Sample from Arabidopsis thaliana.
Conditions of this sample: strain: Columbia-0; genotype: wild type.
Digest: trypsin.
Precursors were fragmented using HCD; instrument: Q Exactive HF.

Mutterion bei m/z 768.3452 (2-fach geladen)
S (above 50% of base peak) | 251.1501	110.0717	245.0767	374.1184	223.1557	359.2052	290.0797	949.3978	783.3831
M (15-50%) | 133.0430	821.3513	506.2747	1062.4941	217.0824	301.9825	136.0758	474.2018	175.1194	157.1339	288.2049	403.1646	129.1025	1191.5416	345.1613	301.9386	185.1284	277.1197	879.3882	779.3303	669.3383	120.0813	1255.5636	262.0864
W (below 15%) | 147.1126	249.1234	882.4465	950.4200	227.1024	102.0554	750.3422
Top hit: AIC(cam)ELQEEC(cam)DLR (near certain, 99%)
Chemical formula: C61H102N18O24S2 | Intensity explained: 31% | Bond coverage: 7 of 11 | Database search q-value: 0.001 | Neutral mass: 1534.676 Da | Stretches of unproven order: A1-I2, E7-D10
Matched peaks: 102.0554 = E immonium | 133.0430 = C(cam) immonium | 157.1339 = a2+ | 175.1194 = y1+ | 185.1284 = b2+ | 288.2049 = y2+ | 345.1613 = b3+ | 403.1646 = internal IC(cam)E | 474.2018 = b4+ | 821.3513 = y6+ | 949.3978 = y7+ | 1062.4941 = y8+ | 1191.5416 = y9+